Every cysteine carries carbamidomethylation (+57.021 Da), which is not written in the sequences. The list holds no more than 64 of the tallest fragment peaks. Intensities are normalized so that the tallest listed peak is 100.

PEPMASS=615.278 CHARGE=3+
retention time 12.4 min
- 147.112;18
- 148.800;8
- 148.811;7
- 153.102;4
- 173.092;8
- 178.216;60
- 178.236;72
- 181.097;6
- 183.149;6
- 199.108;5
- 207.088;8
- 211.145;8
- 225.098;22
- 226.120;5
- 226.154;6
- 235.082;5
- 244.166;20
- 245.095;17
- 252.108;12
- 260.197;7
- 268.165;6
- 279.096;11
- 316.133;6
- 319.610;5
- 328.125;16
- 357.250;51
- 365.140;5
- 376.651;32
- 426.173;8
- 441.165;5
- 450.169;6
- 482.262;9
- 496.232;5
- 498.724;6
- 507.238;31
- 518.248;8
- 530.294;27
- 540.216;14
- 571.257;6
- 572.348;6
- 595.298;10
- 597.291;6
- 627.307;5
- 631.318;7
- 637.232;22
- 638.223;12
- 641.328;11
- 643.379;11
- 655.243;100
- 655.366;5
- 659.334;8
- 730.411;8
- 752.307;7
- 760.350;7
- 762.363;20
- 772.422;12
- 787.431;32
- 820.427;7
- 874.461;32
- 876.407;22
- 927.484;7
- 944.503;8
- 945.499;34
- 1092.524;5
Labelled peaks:
- 147.112: y1
- 260.197: y2
- 357.250: y3
- 643.379: y6
- 730.411: y7
- 787.431: y8
- 874.461: y9
- 945.499: y10
- 595.298: y12^2
- 225.098: b2
- 426.173: b4
- 540.216: b5
- 655.243: b6
- 328.125: b6^2
- 376.651: b7^2
- 450.169: b8^2
- 927.484: y10-H2O
- 207.088: b2-H2O
- 637.232: b6-H2O
- 638.223: b6-NH3
- 319.610: b6-NH3^2
- 441.165: b8-H2O^2
- 183.149: internal-PL-CO
- 211.145: internal-PL
- 226.120: internal-QP
- 245.095: internal-PM[+15.9949]
- 316.133: internal-PM[+15.9949]A
Best hit: HSSNNDPM[+15.9949]ASGSASQPLK
Reliability: 99%
Mods: oxidation on M8
Elemental formula: C73H118N24O30S
Bond coverage: 13 of 17
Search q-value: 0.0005
Precursor neutral mass: 1842.812 Da
Cleavage: one end was not made by the enzyme

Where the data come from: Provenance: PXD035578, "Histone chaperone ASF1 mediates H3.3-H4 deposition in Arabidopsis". Origin (species): Arabidopsis thaliana. Sample details: strain: Col-0; method: IP-MS, 140 min gradient, Orbitrap. Proteolysis: trypsin. Note that fragmentation was by HCD.